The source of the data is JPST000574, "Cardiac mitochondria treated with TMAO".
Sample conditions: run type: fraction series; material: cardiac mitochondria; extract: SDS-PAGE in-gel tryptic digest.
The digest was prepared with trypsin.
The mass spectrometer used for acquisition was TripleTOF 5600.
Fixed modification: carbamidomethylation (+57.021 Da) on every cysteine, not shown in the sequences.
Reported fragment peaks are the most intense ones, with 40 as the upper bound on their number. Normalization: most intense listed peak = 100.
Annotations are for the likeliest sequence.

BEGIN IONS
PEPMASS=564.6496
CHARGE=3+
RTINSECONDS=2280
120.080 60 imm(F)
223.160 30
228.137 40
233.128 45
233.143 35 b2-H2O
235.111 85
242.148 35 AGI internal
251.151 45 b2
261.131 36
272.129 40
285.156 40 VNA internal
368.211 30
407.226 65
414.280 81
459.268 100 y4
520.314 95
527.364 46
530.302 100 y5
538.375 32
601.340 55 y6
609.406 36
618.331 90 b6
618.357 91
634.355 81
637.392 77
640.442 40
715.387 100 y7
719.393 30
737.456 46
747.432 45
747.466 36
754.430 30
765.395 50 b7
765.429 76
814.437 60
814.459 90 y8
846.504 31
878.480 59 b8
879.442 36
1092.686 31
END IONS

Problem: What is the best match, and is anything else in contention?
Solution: {"HLGPVNFLVNAAGINR": 0.99}

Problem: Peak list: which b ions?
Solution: b2, b6, b7 and b8.

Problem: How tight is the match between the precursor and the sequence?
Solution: Against the calculated m/z of 564.6495, the error is +0.1 ppm.

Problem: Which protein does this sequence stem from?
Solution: 3-oxoacyl-[acyl-carrier-protein] reductase (Cbr4, Q91VT4), residues 73 to 88.